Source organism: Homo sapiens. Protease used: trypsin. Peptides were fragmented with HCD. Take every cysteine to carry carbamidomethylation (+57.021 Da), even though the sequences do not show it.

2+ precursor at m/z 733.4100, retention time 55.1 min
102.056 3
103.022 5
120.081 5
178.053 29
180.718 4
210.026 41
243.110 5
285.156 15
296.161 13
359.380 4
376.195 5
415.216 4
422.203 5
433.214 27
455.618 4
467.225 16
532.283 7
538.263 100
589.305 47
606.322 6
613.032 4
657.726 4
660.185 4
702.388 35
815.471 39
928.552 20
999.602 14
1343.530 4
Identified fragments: 243.11 = int. GNA, 285.16 = int. LGN, 296.16 = b3, 376.20 = y4, 433.21 = y5, 467.23 = b5, 532.28 = y6, 538.26 = b6, 589.31 = y7, 702.39 = y8, 815.47 = y9, 928.55 = y10, 999.60 = y11
Suggested sequence: (pyro)-QALGNALLLGVGGSGR
Reliability: 0.99
Chemical formula: C63H108N20O20
Precursor mass error: +0.4 ppm
Bonds covered: 9 of 15
Source protein: Dynein axonemal heavy chain 1 (DNAH1, Q9P2D7)
Location: 2577-2592
Taxon: Homo sapiens
Measured neutral mass: 1464.805 Da
Residues the ladder does not order: Q1-L3, G4-N5, G13-R16